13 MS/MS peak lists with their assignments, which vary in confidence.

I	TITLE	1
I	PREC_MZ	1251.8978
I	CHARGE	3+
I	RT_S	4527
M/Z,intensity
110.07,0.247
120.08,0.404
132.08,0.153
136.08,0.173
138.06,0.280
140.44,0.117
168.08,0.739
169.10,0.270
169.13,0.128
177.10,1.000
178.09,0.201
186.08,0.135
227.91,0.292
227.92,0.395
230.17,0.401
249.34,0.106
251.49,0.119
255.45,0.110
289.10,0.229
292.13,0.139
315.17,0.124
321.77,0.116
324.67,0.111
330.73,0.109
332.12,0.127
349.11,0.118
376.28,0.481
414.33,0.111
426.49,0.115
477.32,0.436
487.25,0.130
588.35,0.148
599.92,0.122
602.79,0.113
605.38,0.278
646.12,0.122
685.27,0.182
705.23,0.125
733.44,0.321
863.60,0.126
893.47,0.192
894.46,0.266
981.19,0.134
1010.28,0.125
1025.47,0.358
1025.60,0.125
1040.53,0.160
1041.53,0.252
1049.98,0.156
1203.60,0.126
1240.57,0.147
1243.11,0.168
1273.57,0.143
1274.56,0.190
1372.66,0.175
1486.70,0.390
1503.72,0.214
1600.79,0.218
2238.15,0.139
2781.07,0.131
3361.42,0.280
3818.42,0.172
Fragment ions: nothing assigned
Best match: unassigned

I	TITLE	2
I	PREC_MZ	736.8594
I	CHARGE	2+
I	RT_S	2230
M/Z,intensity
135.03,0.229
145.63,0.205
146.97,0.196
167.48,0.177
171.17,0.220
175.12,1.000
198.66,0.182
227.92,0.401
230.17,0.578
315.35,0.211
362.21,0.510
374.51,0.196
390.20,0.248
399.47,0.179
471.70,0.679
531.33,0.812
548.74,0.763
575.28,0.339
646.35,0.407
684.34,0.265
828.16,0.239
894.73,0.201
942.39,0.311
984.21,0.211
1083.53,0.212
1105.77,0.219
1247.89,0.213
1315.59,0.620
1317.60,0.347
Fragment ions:
  175.12 y1
  531.33 y5
  646.35 y6
  390.20 b1
  575.28 b4
  942.39 b7
  471.70 b7²⁺
  548.74 b9-H2O²⁺
  362.21 a1
  230.17 whole tag
Best match: (tmt)-C(cam)AGGHDDATLAR
Reliability: probable, 85%
Other possibilities: nothing close
Calculated mass: 1471.7041 Da; Error: +0.1 ppm; Taxon: Homo sapiens

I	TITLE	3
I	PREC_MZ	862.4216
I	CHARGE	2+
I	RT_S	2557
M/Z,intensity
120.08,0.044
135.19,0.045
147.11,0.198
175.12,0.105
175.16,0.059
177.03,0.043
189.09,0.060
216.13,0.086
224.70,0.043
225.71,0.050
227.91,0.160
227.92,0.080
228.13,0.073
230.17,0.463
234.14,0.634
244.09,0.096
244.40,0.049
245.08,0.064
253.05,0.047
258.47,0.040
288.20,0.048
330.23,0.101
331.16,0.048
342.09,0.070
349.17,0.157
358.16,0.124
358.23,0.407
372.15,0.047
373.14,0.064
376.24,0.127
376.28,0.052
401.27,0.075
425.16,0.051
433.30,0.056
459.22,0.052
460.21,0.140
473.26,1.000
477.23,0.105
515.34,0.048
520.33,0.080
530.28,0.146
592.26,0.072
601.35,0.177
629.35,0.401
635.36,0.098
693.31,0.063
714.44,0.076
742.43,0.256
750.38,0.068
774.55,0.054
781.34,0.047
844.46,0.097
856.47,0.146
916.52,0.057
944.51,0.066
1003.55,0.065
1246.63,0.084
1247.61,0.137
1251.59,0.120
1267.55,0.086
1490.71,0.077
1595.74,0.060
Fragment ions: nothing assigned
Best match: no confident match

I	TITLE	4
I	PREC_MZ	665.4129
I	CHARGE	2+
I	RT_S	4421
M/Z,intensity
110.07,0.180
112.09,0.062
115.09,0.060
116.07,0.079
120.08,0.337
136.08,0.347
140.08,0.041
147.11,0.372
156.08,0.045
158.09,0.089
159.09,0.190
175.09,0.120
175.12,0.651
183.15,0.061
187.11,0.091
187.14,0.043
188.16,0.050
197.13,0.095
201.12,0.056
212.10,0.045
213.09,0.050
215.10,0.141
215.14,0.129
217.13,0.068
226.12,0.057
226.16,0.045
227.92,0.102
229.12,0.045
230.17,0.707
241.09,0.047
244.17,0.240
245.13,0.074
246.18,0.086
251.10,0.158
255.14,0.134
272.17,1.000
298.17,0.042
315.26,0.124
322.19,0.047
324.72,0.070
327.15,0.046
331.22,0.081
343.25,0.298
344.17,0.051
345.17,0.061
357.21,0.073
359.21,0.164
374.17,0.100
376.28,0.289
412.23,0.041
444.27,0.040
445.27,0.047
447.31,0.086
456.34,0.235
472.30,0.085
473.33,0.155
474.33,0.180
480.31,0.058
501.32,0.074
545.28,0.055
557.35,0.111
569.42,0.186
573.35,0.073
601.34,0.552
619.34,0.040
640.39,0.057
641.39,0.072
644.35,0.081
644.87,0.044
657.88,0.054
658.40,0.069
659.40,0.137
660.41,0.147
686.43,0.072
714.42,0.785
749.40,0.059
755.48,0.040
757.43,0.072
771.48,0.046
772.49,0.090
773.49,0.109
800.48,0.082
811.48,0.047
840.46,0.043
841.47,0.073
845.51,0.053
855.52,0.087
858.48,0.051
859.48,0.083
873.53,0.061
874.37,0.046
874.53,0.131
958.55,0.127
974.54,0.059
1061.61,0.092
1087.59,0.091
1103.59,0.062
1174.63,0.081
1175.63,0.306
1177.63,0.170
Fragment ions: nothing assigned
Best match: not identified

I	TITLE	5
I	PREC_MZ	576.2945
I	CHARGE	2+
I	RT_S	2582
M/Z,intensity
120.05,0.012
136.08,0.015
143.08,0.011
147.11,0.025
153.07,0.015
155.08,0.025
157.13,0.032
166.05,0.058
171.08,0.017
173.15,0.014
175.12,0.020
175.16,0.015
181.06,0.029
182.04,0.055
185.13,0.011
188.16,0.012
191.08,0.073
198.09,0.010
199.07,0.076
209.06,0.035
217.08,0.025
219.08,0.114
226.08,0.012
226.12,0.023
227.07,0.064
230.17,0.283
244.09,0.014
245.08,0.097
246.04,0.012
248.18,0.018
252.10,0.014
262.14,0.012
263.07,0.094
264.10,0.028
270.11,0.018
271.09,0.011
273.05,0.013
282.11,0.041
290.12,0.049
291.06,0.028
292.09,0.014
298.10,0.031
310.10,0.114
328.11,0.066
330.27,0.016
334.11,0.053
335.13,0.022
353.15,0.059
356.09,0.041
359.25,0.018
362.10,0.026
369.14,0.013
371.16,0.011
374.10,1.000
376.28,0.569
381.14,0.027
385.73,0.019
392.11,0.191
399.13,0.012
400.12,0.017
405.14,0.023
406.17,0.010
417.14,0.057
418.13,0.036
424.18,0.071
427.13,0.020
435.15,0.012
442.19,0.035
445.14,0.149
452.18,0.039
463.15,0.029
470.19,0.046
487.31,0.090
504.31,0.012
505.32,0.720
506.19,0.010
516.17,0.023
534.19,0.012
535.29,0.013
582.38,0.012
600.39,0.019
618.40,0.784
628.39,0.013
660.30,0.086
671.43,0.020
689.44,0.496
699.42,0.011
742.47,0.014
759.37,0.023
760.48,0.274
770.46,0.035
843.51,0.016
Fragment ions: nothing assigned
Best match: unidentified

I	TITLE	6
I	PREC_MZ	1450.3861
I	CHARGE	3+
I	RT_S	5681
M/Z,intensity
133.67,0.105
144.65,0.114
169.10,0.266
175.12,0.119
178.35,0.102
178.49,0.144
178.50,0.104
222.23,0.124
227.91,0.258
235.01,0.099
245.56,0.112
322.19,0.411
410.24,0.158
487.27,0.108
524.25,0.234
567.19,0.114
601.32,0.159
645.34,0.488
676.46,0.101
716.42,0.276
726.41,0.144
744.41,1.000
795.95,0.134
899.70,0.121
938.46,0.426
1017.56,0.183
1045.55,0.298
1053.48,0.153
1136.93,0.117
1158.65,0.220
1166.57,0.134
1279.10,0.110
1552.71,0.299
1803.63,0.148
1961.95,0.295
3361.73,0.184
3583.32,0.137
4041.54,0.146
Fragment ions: nothing assigned
Best match: no peptide assigned

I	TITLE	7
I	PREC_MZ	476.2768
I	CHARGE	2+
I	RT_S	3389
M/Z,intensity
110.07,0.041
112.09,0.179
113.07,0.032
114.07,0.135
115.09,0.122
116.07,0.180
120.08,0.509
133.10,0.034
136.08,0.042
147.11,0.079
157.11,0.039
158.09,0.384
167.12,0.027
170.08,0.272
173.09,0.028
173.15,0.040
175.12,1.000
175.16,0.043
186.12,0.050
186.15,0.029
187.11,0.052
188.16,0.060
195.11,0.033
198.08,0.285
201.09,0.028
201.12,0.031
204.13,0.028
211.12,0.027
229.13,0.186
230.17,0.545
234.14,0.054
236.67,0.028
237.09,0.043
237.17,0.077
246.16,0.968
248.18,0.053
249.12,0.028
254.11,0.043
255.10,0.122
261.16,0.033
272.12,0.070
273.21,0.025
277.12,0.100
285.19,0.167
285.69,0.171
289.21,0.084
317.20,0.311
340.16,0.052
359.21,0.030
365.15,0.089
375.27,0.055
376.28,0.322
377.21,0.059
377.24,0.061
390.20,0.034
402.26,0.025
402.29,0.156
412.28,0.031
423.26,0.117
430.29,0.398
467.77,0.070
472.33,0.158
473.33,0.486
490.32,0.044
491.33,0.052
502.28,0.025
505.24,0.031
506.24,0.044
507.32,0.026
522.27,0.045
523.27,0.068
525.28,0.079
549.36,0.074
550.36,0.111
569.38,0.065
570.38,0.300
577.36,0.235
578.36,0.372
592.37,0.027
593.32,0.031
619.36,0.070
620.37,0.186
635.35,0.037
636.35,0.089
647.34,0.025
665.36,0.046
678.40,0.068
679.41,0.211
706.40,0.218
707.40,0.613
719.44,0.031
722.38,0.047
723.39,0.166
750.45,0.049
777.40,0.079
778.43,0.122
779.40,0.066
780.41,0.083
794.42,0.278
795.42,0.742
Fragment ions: nothing assigned
Best match: no peptide assigned

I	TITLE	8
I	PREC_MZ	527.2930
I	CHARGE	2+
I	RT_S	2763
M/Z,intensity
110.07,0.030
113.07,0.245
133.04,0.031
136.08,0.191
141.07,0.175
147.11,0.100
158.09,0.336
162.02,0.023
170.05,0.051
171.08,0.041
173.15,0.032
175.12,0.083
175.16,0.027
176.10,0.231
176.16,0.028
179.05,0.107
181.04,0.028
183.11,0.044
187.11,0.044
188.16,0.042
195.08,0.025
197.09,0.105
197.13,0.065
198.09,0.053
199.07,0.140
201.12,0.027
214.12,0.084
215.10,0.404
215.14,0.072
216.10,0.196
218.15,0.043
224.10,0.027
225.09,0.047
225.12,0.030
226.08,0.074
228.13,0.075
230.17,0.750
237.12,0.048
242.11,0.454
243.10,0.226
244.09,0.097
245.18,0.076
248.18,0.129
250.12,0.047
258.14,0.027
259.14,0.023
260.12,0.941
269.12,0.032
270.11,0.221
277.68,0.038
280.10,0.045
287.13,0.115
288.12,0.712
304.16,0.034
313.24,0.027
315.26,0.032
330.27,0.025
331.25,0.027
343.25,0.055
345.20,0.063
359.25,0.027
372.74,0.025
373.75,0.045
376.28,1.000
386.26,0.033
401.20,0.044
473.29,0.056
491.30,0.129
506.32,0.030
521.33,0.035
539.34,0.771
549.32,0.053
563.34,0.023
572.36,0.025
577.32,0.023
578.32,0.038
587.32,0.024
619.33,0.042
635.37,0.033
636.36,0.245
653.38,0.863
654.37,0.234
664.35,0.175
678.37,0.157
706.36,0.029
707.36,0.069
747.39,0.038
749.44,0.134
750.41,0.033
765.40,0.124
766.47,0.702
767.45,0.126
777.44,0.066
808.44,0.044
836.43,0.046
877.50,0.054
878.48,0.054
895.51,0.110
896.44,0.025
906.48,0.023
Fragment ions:
  376.28 y1
  539.34 y2
  653.38 y3
  766.47 y4
  288.12 b3
  401.20 b4
  359.25 y1-NH3
  521.33 y2-H2O
  635.37 y3-H2O
  636.36 y3-NH3
  749.44 y4-NH3
  270.11 b3-H2O
  260.12 a3
  183.11 int. SL-H2O
  201.12 int. SL
  228.13 int. LN
  136.08 Imm-Y
  230.17 whole tag
Best match: (ac)-SASLNYK(tmt)
Reliability: uncertain, 50%
Other possibilities: nothing close

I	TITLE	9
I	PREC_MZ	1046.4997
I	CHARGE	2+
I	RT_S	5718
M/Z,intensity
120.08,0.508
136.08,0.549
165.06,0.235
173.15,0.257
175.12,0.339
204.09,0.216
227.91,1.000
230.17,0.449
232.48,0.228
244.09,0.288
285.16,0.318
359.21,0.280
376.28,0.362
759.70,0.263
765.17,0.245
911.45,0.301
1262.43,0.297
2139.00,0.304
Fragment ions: nothing assigned
Best match: no confident match

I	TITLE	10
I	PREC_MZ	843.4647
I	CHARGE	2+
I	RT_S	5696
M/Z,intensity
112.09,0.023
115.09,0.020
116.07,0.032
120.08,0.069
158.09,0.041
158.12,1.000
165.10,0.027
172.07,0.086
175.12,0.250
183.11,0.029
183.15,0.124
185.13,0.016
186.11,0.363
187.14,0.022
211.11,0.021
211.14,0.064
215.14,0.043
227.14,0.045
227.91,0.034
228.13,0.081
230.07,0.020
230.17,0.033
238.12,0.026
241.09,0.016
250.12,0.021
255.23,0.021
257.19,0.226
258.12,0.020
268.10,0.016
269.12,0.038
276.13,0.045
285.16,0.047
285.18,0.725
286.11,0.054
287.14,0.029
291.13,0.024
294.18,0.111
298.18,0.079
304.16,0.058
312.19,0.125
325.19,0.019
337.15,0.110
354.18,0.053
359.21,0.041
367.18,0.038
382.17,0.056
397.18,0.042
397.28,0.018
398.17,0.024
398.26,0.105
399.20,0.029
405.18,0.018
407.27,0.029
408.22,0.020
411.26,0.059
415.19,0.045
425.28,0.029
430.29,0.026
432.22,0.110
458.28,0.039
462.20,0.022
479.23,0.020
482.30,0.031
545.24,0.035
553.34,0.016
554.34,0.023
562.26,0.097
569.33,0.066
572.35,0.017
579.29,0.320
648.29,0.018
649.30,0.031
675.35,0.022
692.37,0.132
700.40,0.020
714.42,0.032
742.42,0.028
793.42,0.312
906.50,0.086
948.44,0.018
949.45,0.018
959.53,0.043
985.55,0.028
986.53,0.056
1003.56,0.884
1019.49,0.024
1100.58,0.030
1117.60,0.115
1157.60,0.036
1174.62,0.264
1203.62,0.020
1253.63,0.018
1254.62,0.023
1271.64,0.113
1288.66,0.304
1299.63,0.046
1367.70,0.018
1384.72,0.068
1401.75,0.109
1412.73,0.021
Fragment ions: nothing assigned
Best match: no confident match

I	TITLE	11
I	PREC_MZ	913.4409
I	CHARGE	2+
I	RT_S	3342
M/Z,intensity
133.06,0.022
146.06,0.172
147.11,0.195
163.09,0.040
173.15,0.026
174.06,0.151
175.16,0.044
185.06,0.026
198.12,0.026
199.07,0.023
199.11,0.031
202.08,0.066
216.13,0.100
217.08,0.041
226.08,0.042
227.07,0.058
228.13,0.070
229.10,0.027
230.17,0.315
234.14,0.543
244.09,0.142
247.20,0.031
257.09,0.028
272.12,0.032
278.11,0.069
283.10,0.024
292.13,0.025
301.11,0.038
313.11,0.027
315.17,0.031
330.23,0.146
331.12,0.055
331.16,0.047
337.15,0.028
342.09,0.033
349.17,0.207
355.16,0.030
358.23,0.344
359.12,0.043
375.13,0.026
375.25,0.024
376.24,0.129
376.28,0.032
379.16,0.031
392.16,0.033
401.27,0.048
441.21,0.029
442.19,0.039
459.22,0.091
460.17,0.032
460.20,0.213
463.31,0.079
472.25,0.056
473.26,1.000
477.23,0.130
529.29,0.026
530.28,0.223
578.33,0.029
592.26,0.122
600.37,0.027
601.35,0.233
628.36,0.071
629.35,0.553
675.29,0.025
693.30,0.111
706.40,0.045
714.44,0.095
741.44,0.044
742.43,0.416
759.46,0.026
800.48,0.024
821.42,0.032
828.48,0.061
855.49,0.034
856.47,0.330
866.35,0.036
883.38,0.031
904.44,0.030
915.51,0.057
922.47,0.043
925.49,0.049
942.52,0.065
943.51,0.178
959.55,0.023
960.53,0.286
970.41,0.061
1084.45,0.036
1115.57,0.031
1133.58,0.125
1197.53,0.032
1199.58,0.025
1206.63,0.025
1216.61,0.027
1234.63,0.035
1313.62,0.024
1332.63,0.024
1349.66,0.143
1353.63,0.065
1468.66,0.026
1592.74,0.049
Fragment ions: nothing assigned
Best match: not identified

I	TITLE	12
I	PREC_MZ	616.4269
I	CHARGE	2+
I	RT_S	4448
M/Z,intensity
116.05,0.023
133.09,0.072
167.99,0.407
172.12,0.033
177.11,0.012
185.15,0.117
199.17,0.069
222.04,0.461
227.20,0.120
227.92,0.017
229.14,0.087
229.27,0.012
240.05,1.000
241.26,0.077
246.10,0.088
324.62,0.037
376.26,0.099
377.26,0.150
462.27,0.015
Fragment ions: nothing assigned
Best match: unassigned

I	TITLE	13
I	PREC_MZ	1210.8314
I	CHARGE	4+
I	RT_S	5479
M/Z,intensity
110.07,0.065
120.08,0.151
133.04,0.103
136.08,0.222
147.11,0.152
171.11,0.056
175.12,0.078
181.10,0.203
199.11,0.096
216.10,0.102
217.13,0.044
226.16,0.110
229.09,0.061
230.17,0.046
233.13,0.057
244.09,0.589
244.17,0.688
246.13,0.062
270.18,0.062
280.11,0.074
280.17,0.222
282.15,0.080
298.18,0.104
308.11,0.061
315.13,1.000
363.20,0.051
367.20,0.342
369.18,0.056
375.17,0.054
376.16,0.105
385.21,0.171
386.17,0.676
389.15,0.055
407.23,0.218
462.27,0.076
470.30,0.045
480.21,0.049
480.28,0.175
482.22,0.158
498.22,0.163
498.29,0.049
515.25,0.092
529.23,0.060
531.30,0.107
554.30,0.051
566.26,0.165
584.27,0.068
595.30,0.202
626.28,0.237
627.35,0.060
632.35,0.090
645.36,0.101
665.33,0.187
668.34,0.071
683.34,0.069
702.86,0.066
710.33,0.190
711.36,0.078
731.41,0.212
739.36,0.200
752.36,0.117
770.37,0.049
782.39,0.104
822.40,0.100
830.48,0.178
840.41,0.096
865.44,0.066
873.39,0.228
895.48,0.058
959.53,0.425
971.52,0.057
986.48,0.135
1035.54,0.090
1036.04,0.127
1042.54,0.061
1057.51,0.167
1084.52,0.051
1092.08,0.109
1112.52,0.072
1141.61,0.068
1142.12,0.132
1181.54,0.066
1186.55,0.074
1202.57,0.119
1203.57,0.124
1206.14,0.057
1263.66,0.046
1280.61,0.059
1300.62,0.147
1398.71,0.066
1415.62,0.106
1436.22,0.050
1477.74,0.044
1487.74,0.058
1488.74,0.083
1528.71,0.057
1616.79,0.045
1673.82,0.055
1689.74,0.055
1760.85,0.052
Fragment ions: nothing assigned
Best match: no reliable match

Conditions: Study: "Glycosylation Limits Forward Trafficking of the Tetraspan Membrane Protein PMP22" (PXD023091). The material is from Homo sapiens. Experimental condition: strain: HEK293; material: cell lysate; treatment: anti-myc co-immunoprecipitation (PMP22 bait); extract: anti-myc immunoprecipitate; method: TMT 6-plex, MudPIT LC-MS/MS. Peptides were generated by digestion with trypsin. Fragmentation used: HCD.